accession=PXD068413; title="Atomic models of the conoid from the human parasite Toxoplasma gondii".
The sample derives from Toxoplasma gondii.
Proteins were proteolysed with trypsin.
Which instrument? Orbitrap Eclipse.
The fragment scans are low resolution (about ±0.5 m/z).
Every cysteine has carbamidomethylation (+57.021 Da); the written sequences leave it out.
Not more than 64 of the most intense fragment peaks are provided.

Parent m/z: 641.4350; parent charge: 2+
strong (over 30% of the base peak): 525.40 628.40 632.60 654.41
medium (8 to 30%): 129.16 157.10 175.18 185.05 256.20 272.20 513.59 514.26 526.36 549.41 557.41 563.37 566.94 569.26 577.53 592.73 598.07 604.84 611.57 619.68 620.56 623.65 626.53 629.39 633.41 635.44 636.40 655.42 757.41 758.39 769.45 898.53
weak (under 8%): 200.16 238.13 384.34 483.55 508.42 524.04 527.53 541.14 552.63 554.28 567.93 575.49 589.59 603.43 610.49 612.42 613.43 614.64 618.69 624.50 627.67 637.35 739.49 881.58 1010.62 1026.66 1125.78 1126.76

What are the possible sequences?
RDLKVLAILLK (good, 95%)

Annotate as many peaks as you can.
129.16 → a1 or y1-H2O
272.20 → b2
513.59 → b4
557.41 → y5
563.37 → y10^2
632.60 → precursor-H2O^2
769.45 → y7
881.58 → a8
1010.62 → y9
1125.78 → y10